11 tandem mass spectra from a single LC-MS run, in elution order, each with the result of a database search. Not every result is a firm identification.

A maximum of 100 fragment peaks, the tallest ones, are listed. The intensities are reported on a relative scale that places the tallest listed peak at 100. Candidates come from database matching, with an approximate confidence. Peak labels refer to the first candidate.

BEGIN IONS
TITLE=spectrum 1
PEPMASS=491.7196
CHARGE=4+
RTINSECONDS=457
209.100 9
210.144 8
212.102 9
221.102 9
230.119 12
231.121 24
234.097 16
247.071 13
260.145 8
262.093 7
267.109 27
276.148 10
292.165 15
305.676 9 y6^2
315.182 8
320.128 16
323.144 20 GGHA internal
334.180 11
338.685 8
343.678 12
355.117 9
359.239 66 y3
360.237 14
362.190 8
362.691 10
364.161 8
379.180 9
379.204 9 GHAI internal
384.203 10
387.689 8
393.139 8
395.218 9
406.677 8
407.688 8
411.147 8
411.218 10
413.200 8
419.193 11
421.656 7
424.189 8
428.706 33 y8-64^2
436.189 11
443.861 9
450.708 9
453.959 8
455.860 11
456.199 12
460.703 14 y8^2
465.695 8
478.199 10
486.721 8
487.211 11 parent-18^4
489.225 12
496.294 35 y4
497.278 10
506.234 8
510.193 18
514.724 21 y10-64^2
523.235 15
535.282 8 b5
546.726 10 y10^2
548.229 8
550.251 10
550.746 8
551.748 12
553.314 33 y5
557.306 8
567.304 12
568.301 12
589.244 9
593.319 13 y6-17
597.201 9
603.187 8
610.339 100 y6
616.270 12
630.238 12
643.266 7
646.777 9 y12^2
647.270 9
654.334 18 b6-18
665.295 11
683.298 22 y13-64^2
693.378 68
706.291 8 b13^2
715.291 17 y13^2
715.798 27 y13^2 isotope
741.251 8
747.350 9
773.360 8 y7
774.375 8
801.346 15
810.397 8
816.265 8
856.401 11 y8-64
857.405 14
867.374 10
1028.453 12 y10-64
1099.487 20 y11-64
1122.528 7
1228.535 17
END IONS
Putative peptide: SGVYKHEAGDM[Oxidation]M[Dioxidation]GGHAIR
Posterior probability: 90%
Runners-up: n/a

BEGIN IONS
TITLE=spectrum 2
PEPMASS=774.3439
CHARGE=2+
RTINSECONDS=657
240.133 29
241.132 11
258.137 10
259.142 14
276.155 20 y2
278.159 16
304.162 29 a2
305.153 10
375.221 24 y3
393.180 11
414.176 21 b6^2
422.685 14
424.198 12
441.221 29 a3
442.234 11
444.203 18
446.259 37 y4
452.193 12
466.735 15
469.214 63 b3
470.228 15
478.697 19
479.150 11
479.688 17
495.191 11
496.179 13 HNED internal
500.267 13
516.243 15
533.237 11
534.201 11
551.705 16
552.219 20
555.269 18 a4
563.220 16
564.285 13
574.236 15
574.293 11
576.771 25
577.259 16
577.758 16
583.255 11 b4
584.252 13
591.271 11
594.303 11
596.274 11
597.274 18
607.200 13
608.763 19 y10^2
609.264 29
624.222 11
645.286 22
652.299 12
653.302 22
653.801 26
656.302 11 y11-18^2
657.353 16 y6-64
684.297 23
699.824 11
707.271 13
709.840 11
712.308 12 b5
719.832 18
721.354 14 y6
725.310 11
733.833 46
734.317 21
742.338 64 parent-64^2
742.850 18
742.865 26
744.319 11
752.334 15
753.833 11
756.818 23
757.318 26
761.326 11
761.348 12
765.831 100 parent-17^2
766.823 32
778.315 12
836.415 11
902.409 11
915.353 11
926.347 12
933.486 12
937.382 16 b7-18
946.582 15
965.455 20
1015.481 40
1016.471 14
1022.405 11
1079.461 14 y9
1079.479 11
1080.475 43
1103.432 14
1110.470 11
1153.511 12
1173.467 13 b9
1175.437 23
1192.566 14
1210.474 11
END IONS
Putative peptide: W[Dioxidation]LHNEDQM[Oxidation]AVEK
Posterior probability: 90%
Runners-up: n/a

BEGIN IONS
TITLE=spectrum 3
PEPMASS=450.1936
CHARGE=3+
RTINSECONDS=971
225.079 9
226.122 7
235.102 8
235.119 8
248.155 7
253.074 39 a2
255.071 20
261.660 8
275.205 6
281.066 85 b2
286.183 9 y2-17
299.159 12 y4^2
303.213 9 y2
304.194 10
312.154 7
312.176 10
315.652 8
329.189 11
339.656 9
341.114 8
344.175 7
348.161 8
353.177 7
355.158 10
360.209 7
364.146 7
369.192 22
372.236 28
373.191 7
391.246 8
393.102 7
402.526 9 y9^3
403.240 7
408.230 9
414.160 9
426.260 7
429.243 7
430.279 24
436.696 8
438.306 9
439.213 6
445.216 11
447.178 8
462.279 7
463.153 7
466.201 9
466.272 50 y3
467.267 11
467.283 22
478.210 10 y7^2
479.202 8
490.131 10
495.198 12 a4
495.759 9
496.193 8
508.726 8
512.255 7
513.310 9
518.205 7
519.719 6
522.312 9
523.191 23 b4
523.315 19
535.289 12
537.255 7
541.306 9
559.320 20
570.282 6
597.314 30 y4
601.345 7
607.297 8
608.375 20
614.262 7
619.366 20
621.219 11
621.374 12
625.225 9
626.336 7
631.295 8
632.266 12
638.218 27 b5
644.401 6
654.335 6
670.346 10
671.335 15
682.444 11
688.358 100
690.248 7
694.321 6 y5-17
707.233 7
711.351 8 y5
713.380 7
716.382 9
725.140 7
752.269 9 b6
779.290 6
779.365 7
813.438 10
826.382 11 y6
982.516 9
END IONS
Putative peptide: C[Pyro-carbamidomethyl]HLEDNMYKR
Posterior probability: 75%
Runners-up: none of these, probability 25%

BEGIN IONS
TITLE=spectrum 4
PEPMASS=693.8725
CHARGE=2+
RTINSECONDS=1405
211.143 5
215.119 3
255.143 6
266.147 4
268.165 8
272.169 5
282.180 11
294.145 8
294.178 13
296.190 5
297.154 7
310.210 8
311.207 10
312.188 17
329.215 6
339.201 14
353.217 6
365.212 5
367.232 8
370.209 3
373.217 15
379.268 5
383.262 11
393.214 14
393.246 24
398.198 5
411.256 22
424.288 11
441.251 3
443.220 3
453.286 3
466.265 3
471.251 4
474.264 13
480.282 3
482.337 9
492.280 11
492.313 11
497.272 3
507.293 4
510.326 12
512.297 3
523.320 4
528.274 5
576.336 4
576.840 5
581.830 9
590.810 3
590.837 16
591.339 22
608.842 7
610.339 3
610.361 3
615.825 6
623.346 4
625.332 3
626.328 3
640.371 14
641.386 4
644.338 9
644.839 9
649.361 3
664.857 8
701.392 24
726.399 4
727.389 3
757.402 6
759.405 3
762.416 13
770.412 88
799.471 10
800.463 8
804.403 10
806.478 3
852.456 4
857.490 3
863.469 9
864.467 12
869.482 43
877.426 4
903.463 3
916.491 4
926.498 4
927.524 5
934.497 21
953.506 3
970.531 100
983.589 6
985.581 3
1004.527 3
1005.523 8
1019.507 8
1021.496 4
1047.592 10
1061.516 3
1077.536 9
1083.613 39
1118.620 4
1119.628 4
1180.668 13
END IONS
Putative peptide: unassigned

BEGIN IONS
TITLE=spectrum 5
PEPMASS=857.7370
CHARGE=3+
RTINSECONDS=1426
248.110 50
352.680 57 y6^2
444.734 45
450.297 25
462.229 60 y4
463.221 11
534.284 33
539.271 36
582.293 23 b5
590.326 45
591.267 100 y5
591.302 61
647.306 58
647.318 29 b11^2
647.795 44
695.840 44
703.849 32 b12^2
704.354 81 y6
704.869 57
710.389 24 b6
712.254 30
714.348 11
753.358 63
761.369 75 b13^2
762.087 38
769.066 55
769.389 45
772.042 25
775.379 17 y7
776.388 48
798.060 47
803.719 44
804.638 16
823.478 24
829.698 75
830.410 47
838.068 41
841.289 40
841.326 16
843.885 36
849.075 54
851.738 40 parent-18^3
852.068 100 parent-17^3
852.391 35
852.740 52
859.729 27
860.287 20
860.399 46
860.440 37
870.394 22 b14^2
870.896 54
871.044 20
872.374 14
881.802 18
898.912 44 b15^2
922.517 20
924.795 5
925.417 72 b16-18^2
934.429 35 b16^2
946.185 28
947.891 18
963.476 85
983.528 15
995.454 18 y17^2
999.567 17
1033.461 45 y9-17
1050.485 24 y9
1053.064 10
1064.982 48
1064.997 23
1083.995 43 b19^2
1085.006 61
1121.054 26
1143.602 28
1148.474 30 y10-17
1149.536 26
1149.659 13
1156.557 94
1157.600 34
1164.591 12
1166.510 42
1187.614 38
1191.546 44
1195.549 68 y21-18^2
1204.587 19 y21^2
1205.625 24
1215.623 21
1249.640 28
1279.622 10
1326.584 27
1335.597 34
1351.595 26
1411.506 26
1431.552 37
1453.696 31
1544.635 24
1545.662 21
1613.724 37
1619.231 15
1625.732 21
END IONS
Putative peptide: YPALHKPENQDIDW[Dioxidation]GALEGETR
Posterior probability: 90%
Runners-up: n/a

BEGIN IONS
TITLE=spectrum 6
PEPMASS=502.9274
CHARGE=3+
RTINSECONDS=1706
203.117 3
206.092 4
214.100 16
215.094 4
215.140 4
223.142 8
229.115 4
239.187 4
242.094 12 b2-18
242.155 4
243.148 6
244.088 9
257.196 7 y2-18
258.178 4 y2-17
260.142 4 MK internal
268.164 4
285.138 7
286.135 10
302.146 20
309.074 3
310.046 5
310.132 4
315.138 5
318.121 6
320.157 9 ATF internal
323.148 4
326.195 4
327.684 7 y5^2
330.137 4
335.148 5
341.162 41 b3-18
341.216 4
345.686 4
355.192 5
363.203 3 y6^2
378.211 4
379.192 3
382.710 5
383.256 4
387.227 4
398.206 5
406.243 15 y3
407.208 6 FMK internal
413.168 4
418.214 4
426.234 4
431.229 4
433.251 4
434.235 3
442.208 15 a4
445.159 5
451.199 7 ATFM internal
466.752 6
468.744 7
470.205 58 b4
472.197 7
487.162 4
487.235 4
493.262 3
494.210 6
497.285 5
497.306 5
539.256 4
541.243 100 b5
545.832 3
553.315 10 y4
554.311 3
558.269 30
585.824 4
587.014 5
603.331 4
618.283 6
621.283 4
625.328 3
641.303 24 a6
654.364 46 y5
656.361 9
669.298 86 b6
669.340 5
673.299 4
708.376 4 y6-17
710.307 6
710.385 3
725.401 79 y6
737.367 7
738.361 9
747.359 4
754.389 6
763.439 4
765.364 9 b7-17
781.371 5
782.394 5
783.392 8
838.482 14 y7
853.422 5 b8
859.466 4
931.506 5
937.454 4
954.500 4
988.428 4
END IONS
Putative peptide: QMVE[Dehydrated]AQLATFMKK
Posterior probability: 40%
Runners-up: none of these, probability 60%

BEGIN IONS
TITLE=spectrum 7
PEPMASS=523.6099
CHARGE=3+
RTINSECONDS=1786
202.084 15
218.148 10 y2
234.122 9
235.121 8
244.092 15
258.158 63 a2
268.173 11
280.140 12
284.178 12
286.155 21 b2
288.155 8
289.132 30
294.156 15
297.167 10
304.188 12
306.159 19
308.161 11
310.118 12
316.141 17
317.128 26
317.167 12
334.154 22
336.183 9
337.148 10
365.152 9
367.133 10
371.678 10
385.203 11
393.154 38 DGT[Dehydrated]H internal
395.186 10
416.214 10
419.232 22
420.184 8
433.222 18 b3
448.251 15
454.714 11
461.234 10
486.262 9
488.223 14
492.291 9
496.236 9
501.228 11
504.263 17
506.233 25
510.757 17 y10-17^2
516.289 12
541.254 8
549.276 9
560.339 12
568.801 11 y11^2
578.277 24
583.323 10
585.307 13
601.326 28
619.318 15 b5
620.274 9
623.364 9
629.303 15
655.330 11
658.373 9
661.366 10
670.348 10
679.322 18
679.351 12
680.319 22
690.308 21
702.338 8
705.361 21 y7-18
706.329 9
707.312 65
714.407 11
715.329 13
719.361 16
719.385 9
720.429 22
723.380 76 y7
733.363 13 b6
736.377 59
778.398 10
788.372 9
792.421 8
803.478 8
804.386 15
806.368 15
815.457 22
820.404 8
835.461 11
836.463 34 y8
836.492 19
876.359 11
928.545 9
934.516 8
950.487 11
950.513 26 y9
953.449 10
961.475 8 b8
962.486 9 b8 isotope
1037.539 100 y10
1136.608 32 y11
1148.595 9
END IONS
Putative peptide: VWFVSNIDGT[Dehydrated]HIAK
Posterior probability: 50%
Runners-up: VWFVSNID[Dehydrated]GTHIAK, probability 35%; none of these, probability 15%
The peaks do not settle the modification site.

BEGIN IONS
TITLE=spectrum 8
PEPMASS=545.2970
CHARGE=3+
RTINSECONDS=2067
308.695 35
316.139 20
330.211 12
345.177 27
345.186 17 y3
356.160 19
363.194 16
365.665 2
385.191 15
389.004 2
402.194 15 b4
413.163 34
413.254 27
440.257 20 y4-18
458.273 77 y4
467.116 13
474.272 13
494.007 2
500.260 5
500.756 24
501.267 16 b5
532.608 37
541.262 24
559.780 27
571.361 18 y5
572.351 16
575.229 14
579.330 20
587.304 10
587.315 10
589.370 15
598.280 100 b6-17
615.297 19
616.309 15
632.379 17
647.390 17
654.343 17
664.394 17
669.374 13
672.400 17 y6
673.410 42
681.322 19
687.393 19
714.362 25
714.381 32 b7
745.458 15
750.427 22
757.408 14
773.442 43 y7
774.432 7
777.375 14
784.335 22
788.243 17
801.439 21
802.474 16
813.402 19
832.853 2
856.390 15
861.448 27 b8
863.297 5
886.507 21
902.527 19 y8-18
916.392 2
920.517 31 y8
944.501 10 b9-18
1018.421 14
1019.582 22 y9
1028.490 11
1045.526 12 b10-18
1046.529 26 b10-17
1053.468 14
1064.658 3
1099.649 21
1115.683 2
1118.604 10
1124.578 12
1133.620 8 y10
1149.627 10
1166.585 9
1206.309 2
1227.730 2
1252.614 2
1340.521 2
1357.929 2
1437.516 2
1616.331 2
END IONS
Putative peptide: KGTDVNVFTTILT[Dehydrated]SR
Posterior probability: 55%
Runners-up: KGTDVNVFTTILTS[Dehydrated]R, probability 30%; none of these, probability 15%
The peaks do not settle the modification site.

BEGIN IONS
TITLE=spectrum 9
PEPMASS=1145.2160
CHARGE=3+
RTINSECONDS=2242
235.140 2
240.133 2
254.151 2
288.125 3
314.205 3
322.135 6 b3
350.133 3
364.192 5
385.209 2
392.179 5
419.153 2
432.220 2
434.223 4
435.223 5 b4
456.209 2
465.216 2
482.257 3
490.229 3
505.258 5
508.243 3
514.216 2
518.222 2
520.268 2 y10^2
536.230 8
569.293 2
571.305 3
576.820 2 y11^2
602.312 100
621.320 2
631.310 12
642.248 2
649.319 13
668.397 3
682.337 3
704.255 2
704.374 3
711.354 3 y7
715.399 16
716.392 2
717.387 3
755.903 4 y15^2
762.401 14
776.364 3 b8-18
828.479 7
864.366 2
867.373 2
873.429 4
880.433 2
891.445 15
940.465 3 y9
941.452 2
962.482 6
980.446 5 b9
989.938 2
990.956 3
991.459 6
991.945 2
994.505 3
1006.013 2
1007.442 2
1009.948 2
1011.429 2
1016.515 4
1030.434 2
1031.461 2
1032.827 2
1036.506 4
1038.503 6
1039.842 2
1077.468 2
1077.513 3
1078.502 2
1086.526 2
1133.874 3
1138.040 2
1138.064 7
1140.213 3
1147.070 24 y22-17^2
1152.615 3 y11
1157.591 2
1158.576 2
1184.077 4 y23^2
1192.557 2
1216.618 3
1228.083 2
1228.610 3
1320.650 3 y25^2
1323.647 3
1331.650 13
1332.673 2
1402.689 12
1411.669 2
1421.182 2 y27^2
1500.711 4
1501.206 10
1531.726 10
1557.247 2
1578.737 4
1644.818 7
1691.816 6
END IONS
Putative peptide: ASYIGTSNWSGSYFTETAGTSLLVTQN[Deamidated]GHGGLR
Posterior probability: 80%
Runners-up: none of these, probability 20%

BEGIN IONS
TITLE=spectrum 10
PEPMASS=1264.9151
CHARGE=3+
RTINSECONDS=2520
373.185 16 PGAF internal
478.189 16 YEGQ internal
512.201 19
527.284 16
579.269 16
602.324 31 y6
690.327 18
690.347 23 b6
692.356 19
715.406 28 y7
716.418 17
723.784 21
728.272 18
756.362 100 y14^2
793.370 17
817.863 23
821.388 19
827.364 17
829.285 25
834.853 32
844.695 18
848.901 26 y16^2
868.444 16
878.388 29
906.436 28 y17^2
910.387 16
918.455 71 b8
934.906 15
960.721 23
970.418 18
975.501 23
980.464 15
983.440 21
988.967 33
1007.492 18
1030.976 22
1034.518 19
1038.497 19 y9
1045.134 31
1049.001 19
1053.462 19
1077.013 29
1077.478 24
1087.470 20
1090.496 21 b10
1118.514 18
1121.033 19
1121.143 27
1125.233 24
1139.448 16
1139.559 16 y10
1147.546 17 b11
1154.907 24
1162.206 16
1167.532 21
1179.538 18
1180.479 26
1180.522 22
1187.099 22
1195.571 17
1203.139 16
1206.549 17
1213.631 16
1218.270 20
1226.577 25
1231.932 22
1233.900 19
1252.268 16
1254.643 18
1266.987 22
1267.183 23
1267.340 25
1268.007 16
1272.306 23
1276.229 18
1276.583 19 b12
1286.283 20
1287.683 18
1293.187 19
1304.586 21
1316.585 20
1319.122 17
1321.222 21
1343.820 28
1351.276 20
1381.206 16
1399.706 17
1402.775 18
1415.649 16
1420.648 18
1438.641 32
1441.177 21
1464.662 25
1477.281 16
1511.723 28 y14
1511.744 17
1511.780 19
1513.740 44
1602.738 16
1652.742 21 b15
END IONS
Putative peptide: IYEGQVEVN[Deamidated]GGEYNVESIDGQPGAFTC[Carbamidomethyl]YLDAGLAR
Posterior probability: 60%
Runners-up: IYEGQVEVNGGEYN[Deamidated]VESIDGQPGAFTC[Carbamidomethyl]YLDAGLAR, probability 10%; IYEGQVEVNGGEYNVESIDGQPGAFTC[Carbamidomethyl]YLDAGLAR selected as M+1, probability 5%; none of these, probability 25%

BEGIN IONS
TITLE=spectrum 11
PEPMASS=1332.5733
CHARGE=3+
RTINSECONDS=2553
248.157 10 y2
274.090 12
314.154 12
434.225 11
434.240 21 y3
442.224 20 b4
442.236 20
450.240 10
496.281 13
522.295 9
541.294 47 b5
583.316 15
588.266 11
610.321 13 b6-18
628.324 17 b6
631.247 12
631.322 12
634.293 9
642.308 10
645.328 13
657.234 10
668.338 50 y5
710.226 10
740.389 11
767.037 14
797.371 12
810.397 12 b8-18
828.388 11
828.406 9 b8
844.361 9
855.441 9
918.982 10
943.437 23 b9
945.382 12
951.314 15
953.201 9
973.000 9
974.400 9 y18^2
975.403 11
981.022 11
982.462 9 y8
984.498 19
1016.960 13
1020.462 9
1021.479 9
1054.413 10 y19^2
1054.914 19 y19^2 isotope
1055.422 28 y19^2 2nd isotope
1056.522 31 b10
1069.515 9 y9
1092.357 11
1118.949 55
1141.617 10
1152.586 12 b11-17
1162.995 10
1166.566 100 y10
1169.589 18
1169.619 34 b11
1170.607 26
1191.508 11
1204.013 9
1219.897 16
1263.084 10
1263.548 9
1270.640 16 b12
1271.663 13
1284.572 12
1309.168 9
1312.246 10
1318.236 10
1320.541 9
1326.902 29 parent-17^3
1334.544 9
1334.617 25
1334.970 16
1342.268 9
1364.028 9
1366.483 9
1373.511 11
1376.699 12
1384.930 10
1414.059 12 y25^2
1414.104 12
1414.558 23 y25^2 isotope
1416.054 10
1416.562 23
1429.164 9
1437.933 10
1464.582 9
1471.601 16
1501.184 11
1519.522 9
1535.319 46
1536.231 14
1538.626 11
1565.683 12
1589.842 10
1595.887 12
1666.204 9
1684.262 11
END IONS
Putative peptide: VNVEVSAEDLLTC[Carbamidomethyl]C[Carbamidomethyl]GIQC[Carbamidomethyl]GDGC[Carbamidomethyl]N[Deamidated]GGYPSGAWSFWTK
Posterior probability: 80%
Runners-up: none of these, probability 20%

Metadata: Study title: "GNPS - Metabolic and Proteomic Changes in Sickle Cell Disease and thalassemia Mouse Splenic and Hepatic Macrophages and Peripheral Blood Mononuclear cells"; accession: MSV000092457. Taxon: Mus musculus. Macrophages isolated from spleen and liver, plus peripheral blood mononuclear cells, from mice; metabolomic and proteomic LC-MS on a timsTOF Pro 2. Sample conditions: material: spleen macrophages; health: beta-thalassemia; genotype: Hbbth3/+ (heterozygous beta1/beta2 globin deletion). The proteins had been digested by trypsin. MS used: timsTOF Pro 2.